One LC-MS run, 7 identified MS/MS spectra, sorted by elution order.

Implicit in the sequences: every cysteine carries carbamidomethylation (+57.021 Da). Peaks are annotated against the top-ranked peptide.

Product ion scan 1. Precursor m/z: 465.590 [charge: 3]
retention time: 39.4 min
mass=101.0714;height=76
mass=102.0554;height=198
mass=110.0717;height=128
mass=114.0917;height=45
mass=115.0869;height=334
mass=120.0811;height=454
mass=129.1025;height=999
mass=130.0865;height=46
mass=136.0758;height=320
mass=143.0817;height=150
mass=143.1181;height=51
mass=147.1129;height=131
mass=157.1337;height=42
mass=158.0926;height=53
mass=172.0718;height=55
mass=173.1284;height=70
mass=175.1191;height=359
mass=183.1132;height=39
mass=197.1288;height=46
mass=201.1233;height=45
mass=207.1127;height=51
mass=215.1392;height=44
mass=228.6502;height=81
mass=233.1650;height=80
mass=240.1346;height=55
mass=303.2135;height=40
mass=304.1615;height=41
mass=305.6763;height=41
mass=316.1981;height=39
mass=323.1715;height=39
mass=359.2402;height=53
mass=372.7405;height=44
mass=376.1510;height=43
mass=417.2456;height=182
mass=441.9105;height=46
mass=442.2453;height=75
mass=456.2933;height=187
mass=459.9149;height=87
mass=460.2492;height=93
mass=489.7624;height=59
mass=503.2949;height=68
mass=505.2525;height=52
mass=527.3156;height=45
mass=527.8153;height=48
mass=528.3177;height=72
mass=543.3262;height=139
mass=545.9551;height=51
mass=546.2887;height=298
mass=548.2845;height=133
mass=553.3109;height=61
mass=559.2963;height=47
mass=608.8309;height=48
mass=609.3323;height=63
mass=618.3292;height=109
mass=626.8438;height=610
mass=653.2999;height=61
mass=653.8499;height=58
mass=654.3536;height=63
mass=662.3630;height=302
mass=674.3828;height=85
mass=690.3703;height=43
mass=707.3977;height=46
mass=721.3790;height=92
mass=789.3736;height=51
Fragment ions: 175.1191 y(1) | 304.1615 y(2) | 417.2456 y(3) | 546.2887 y(4) | 674.3828 y(5) | 553.3109 y(8)++ | 626.8438 y(9)++ | 662.3630 y(10)++ | 441.9105 y(10)+++ | 143.0817 b(2) | 721.3790 b(6) | 489.7624 b(8)++ | 158.0926 y(1)-NH3 | 618.3292 y(9)-NH3++ | 653.8499 y(10)-NH3++ | 115.0869 a(2) | 459.9149 prec-NH3+++ | 101.0714 imm. Q | 102.0554 imm. E | 120.0811 imm. F | 460.2492 prec-NH3+++ 13C | 654.3536 y(10)-NH3++ 13C
Possible peptides: {"AAFRFQKELER": 0.99}
Intensity explained: 50%
Stretches of unproven order: R4-Q6

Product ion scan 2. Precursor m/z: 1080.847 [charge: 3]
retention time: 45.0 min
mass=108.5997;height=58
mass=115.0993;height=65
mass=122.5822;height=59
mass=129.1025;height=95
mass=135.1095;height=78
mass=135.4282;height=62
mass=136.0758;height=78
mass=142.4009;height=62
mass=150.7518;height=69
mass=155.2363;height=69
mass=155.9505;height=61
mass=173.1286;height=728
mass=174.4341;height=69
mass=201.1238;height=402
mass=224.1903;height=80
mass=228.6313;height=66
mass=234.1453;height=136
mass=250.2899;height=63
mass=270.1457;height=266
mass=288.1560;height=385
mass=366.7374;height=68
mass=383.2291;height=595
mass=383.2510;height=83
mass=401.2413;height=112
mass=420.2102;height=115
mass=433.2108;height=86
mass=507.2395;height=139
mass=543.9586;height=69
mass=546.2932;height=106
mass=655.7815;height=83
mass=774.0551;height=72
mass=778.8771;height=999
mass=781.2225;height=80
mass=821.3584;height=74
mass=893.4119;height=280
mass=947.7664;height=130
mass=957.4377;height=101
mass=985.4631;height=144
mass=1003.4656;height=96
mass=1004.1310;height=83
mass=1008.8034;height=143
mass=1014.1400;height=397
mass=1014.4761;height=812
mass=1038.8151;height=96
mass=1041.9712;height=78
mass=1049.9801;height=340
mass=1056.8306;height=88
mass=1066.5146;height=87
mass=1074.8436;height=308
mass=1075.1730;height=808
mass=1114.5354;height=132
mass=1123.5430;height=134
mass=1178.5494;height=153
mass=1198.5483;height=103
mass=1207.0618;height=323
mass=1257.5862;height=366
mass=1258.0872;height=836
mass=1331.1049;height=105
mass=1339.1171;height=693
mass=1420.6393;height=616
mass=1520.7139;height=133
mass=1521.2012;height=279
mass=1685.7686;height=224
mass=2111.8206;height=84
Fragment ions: 234.1453 y(2) | 420.2102 y(4) | 507.2395 y(5) | 1123.5430 y(10) | 778.8771 y(14)++ | 957.4377 y(17)++ | 1049.9801 y(19)++ | 1178.5494 y(21)++ | 1207.0618 y(22)++ | 1257.5862 y(23)++ | 1339.1171 y(24)++ | 1420.6393 y(25)++ | 1520.7139 y(27)++ | 1014.1400 y(27)+++ | 201.1238 b(2) | 288.1560 b(3) | 401.2413 b(4) | 1014.4761 b(9) | 129.1025 y(1)-H2O | 1198.5483 y(22)-NH3++ | 270.1457 b(3)-H2O | 383.2291 b(4)-H2O | 546.2932 b(5)-H2O | 1114.5354 b(20)-H2O++ | 173.1286 a(2) | 1074.8436 prec-H2O+++ | 1075.1730 prec-NH3+++ | 136.0758 imm. Y | 1258.0872 y(23)++ 13C
Possible peptides: {"SISLYYTGEKGQNQDYRGGKNSTWSGESK": 0.99}
Intensity explained: 75%
Stretches of unproven order: S1-I2, G11-Q12, N13-D15, Y16-G19, K20-W24, G26-E27, S28-K29

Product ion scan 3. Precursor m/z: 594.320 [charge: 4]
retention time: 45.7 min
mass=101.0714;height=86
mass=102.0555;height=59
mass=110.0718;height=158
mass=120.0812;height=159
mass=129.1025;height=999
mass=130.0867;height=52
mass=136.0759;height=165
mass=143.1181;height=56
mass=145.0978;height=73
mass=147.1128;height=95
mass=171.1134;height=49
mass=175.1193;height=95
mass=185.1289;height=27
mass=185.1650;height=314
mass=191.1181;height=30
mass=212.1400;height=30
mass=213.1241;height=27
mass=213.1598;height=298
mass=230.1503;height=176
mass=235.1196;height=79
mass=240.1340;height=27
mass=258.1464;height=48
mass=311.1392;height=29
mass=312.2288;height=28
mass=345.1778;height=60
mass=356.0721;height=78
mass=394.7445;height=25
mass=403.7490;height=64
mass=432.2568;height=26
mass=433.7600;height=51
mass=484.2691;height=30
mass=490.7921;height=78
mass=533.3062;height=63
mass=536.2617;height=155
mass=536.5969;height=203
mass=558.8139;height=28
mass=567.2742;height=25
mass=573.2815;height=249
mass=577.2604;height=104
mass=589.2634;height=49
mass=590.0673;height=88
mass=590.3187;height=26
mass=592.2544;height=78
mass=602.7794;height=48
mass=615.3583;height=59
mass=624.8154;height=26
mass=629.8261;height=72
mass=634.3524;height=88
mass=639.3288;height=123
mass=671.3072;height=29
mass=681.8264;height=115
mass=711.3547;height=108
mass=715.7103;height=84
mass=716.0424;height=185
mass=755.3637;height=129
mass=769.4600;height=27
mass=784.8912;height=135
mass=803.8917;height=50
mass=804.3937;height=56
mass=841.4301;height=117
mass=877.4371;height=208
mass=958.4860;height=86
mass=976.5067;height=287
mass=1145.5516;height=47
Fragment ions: 147.1128 y(1) | 1145.5516 y(10) | 573.2815 y(10)++ | 629.8261 y(11)++ | 711.3547 y(12)++ | 784.8912 y(13)++ | 841.4301 y(14)++ | 958.4860 y(16)++ | 639.3288 y(16)+++ | 715.7103 y(18)+++ | 230.1503 b(2) | 403.7490 b(7)++ | 558.8139 b(9)++ | 615.3583 b(10)++ | 129.1025 y(1)-H2O | 130.0867 y(1)-NH3 | 258.1464 y(2)-NH3 | 212.1400 b(2)-H2O | 213.1241 b(2)-NH3 | 394.7445 b(7)-H2O++ | 590.0673 prec-NH3++++ | 101.0714 imm. Q | 110.0718 imm. H | 120.0812 imm. F | 136.0759 imm. Y | 590.3187 prec-NH3++++ 13C | 716.0424 y(18)+++ 13C
Possible peptides: {"TKTKPHLFYIPGRMCPATQK": 0.90}
Intensity explained: 52%
Stretches of unproven order: T1-K2, T3-K4, P5-H6, P11-Q19

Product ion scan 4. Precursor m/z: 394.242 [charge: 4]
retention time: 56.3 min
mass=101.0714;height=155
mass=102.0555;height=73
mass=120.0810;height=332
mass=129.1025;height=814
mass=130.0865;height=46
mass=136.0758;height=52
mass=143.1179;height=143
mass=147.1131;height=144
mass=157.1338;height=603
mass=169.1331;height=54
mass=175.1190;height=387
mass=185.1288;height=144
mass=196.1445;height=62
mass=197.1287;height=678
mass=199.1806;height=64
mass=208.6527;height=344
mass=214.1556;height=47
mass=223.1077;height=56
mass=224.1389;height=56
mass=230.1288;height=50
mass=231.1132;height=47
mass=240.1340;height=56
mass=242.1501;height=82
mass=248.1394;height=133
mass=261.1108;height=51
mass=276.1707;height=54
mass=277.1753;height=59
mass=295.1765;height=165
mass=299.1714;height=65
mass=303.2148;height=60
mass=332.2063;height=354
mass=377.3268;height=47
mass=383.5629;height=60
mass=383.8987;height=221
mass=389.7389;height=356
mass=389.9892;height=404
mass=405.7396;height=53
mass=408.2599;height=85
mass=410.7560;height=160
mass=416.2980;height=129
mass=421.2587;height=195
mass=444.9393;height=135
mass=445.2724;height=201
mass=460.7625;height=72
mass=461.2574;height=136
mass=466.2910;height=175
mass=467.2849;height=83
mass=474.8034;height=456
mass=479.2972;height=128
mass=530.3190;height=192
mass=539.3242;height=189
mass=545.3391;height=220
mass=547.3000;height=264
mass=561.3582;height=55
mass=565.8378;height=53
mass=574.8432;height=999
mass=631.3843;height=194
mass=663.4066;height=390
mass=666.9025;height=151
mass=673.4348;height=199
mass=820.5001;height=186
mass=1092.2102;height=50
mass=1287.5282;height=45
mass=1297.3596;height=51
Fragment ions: 175.1190 y(1) | 303.2148 y(2) | 416.2980 y(3) | 208.6527 y(3)++ | 545.3391 y(4) | 673.4348 y(5) | 820.5001 y(6) | 410.7560 y(6)++ | 474.8034 y(7)++ | 539.3242 y(8)++ | 574.8432 y(9)++ | 383.5629 y(9)+++ | 631.3843 y(10)++ | 421.2587 y(10)+++ | 666.9025 y(11)++ | 444.9393 y(11)+++ | 242.1501 b(2) | 467.2849 b(12)+++ | 466.2910 y(7)-NH3++ | 530.3190 y(8)-H2O++ | 565.8378 y(9)-H2O++ | 224.1389 b(2)-H2O | 295.1765 b(3)-H2O | 408.2599 b(4)-H2O | 479.2972 b(5)-H2O | 101.0714 a(1) | 214.1556 a(2) | 389.7389 prec-H2O++++ | 157.1338 internal-LA-CO | 185.1288 internal-LA | 276.1707 internal-KF | 102.0555 imm. E | 120.0810 imm. F | 389.9892 prec-H2O++++ 13C | 445.2724 y(11)+++ 13C
Possible peptides: {"QLALAEKFKELKR": 0.99}
Intensity explained: 63%
Stretches of unproven order: Q1-L2

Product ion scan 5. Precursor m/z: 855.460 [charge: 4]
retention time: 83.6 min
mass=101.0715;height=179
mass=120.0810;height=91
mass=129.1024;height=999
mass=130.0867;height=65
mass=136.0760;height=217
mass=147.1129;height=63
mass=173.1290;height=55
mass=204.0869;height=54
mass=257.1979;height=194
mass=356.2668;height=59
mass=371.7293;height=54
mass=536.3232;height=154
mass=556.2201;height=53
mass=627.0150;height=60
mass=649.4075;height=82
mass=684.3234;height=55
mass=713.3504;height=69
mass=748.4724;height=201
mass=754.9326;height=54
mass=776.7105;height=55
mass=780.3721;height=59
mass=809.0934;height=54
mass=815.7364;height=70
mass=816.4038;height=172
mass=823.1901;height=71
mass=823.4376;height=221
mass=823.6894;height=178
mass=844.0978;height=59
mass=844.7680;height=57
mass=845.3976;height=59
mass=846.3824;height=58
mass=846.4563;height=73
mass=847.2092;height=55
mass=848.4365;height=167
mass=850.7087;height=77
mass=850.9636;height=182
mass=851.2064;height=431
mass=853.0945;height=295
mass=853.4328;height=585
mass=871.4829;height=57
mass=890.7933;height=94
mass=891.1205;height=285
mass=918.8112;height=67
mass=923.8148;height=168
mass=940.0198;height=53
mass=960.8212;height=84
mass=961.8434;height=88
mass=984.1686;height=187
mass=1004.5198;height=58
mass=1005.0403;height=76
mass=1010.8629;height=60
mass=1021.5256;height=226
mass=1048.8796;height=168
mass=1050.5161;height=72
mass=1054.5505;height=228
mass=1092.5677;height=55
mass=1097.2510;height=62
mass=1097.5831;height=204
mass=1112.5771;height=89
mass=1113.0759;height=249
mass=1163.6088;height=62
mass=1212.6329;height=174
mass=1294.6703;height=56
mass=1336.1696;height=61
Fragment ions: 147.1129 y(1) | 536.3232 y(4) | 649.4075 y(5) | 748.4724 y(6) | 871.4829 y(14)++ | 940.0198 y(15)++ | 627.0150 y(15)+++ | 1112.5771 y(18)++ | 1212.6329 y(20)++ | 1021.5256 y(25)+++ | 1054.5505 y(26)+++ | 1097.2510 y(27)+++ | 823.1901 y(27)++++ | 257.1979 b(2) | 129.1024 b(2)++ | 356.2668 b(3) | 853.0945 b(21)+++ | 890.7933 b(22)+++ | 923.8148 b(23)+++ | 130.0867 y(1)-NH3 | 850.7087 prec-H2O++++ | 850.9636 prec-NH3++++ | 101.0715 imm. Q | 120.0810 imm. F | 136.0760 imm. Y | 823.4376 y(27)++++ 13C | 823.6894 y(27)++++ 13C2 | 853.4328 b(21)+++ 13C | 891.1205 b(22)+++ 13C | 1097.5831 y(27)+++ 13C | 1113.0759 y(18)++ 13C
Possible peptides: {"KKVLAQYYTVTDEHHRSEEELLVIFNKK at M+1": 0.85}
Intensity explained: 67%
Stretches of unproven order: L4-Y8, T9-V10, T11-E13, H15-L21, F25-K27

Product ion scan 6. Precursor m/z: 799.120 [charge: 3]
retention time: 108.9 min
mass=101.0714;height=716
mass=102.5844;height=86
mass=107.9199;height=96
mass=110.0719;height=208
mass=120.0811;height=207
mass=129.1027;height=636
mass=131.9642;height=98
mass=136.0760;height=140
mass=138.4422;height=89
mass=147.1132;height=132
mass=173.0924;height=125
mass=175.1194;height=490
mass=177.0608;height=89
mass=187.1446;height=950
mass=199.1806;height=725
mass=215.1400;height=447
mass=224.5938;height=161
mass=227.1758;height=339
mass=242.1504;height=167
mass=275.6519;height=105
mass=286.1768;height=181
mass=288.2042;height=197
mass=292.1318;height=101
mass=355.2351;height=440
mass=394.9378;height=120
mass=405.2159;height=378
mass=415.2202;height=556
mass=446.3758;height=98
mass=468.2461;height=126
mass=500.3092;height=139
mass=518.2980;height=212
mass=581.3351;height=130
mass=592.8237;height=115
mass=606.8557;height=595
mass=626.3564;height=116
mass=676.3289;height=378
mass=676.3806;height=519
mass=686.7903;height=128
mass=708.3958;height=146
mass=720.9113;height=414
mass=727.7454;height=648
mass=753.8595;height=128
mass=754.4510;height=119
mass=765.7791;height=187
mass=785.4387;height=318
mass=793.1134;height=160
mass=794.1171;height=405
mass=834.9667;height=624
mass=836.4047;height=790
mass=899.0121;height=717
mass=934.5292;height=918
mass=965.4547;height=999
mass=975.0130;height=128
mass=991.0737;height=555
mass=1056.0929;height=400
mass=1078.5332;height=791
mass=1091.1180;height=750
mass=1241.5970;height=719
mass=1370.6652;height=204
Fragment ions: 175.1194 y(1) | 288.2042 y(2) | 606.8557 y(10)++ | 720.9113 y(12)++ | 785.4387 y(13)++ | 834.9667 y(14)++ | 899.0121 y(15)++ | 934.5292 y(16)++ | 991.0737 y(17)++ | 1091.1180 y(19)++ | 727.7454 y(19)+++ | 215.1400 b(2) | 286.1768 b(3) | 415.2202 b(4) | 581.3351 b(6)-H2O | 187.1446 a(2) | 793.1134 prec-H2O+++ | 101.0714 imm. Q
Possible peptides: {"TLAEIAKVELDNMPLRGKQLR": 0.99}
Intensity explained: 45%
Stretches of unproven order: T1-L2, L10-D11, N12-Q19

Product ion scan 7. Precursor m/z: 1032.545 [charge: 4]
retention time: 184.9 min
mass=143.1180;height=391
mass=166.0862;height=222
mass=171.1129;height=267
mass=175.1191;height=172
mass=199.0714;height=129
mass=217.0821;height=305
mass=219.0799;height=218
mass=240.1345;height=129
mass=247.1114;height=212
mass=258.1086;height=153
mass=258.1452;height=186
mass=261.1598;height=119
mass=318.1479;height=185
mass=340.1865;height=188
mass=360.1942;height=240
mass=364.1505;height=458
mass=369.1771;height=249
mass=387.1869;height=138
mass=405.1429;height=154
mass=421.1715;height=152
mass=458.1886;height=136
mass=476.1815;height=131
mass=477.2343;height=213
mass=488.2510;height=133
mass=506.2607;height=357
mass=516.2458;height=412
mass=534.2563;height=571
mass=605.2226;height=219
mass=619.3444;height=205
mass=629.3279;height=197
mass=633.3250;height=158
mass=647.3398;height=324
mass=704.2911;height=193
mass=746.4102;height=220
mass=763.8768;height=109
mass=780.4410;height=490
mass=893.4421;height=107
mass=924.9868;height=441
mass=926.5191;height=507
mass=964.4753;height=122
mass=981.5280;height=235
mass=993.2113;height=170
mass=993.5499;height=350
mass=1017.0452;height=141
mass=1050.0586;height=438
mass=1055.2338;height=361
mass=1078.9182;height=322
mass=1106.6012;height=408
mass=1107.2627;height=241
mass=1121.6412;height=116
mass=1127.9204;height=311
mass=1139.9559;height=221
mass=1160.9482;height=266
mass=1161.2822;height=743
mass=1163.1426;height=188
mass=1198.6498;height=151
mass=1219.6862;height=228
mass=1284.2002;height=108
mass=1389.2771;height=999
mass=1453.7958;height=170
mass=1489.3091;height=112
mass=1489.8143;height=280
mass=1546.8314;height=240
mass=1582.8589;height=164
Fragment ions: 175.1191 y(1) | 780.4410 y(6) | 993.5499 y(8) | 1121.6412 y(9) | 924.9868 y(15)++ | 981.5280 y(16)++ | 1050.0586 y(17)++ | 1106.6012 y(18)++ | 1163.1426 y(19)++ | 1219.6862 y(20)++ | 1284.2002 y(21)++ | 1389.2771 y(23)++ | 926.5191 y(23)+++ | 1453.7958 y(24)++ | 1489.3091 y(25)++ | 993.2113 y(25)+++ | 1546.8314 y(26)++ | 1055.2338 y(27)+++ | 1078.9182 y(28)+++ | 1127.9204 y(29)+++ | 1160.9482 y(30)+++ | 1198.6498 y(31)+++ | 171.1129 b(2) | 258.1452 b(3) | 387.1869 b(4) | 534.2563 b(5) | 647.3398 b(6) | 746.4102 b(7) | 893.4421 b(8) | 964.4753 b(9) | 240.1345 b(3)-H2O | 369.1771 b(4)-H2O | 516.2458 b(5)-H2O | 629.3279 b(6)-H2O | 143.1180 a(2) | 506.2607 a(5) | 619.3444 a(6) | 199.0714 internal-SE-H2O | 217.0821 internal-SE | 219.0799 internal-M(ox)A | 247.1114 internal-VM(ox) | 258.1086 internal-AAD | 261.1598 internal-FI | 318.1479 internal-VM(ox)A | 340.1865 internal-EPL | 360.1942 internal-IVM(ox) | 364.1505 internal-SEF | 405.1429 internal-M(ox)AAD | 477.2343 internal-ISEF | 1161.2822 y(30)+++ 13C | 1489.8143 y(25)++ 13C
Possible peptides: {"GISEFIVM(ox)AADAEPLEIILHLPLLCEDKNVPYVFVR": 0.99}
Intensity explained: 87%
Stretches of unproven order: G1-I2, P14-L15, P22-D27, N29-V30, P31-V35

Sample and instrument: The material is from Homo sapiens. Conditions of this sample: strain: K562; material: nuclear fraction; extract: total protein; method: nanoLC-MS/MS Q Exactive Plus, data-dependent; fraction: unfractionated. Proteolysis: trypsin. Fragmentation mode: HCD.